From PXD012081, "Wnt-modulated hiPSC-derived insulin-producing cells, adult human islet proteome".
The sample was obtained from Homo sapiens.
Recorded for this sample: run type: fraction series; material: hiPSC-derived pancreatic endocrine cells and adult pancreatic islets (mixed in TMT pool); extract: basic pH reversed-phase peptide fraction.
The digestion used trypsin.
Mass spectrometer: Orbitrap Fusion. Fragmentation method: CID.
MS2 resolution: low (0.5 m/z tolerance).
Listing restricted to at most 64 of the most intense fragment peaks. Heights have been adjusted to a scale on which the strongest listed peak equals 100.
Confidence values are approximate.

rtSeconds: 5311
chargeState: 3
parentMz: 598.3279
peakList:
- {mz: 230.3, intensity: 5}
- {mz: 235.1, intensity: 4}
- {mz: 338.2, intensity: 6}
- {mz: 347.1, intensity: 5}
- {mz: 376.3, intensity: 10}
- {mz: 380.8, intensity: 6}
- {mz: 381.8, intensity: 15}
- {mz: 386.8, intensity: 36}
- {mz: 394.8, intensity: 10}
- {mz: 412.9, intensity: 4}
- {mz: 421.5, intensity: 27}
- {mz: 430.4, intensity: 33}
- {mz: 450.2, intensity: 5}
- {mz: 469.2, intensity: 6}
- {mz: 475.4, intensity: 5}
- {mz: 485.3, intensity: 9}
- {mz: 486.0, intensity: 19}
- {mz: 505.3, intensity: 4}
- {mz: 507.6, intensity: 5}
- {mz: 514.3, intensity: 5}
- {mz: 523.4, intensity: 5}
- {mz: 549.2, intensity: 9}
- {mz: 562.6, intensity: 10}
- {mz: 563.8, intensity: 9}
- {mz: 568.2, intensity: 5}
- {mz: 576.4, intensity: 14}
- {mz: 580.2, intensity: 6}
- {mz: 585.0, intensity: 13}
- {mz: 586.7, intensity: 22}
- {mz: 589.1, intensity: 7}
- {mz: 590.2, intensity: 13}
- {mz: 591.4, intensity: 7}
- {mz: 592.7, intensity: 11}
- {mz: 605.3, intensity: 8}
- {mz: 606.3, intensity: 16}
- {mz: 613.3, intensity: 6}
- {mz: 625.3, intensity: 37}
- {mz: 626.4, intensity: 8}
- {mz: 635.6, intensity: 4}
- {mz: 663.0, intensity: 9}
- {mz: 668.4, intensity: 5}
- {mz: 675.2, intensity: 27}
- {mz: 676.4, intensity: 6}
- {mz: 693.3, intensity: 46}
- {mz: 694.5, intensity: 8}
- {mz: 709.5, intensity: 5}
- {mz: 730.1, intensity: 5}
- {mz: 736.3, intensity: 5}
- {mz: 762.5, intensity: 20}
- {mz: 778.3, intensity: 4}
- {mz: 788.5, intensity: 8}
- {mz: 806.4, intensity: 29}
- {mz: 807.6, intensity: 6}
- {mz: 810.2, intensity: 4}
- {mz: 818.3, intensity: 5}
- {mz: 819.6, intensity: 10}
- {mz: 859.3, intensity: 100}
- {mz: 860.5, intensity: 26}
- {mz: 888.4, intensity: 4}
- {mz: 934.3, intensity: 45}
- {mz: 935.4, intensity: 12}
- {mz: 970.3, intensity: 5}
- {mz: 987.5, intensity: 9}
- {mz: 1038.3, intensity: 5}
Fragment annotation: {"235.1": "y3++", "381.8": "y6++", "430.4": "y7++", "450.2": "b2", "469.2": "y3", "549.2": "b3", "568.2": "y4", "585.0": "b9++", "606.3": "b4", "613.3": "b10++", "625.3": "y5", "626.4": "y5 isotope", "663.0": "b11++", "675.2": "b5-H2O", "676.4": "b5-H2O isotope", "693.3": "b5", "736.3": "b12++", "762.5": "y6", "788.5": "b6-H2O", "806.4": "b6", "859.3": "y7", "987.5": "y8"}
Top candidate: (tmt)-GYVGSIQPHGVFFR, probability 0.99
Modified residues: a TMT 6/10/11-plex tag on the N-terminus
Theoretical neutral mass: 1791.9623 Da
Bonds covered: 11 of 13
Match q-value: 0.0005
Protein: Protein RRP5 homolog (PDCD11, Q14690)
Residues: 1329-1342
Organism: Homo sapiens
Order not fixed by the main ion series: G1-Y2, F13-R14